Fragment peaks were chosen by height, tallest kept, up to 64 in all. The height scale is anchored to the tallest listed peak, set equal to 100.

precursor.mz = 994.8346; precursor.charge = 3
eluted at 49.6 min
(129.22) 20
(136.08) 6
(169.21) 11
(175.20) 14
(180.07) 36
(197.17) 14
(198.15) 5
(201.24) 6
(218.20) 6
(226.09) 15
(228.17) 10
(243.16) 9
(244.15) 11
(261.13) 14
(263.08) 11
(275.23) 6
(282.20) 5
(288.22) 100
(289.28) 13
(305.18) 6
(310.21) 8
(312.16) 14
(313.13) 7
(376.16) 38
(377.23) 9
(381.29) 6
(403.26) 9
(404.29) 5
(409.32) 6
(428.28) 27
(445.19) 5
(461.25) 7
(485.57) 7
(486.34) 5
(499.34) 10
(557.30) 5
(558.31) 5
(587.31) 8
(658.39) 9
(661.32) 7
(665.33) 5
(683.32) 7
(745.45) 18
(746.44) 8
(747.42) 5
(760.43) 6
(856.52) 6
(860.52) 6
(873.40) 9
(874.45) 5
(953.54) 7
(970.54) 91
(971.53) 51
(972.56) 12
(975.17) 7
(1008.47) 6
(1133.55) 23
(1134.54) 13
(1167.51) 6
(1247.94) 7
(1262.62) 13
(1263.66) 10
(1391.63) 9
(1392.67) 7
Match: LM(+15.99)DLSINKNW(+3.99)IDKEEYPQSAAIDLR, moderate, 75%; else anything else, very low, 25%
Peaks accounted for: immonium Y 136.08, y(1) 175.20, b(2)-H2O 243.16, b(2)-NH3 244.15, b(2) 261.13, y(2) 288.22, b(3) 376.16, b(3) 13C 377.23, y(3) 403.26, a(4) 461.25, y(4)-NH3 499.34, y(5) 587.31, y(6) 658.39, a(6) 661.32, y(7) 745.45, y(7) 13C 746.44, y(13)^2 760.43, y(8)-NH3 856.52, y(8) 873.40, y(9)-NH3 953.54, y(9) 970.54, y(9) 13C 971.53, y(10) 1133.55, y(10) 13C 1134.54, y(11) 1262.62, y(11) 13C 1263.66, y(12) 1391.63, y(12) 13C 1392.67

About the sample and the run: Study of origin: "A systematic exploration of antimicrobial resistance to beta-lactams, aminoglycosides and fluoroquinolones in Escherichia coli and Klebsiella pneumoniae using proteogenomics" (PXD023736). Sample organism: Escherichia coli. Recorded for this sample: material: cell pellet; medium: Mueller-Hinton II broth; time: overnight culture. Proteins were digested with trypsin. Run on Orbitrap Fusion Lumos, fragmented with HCD. Fragment m/z values are accurate only to about 0.5.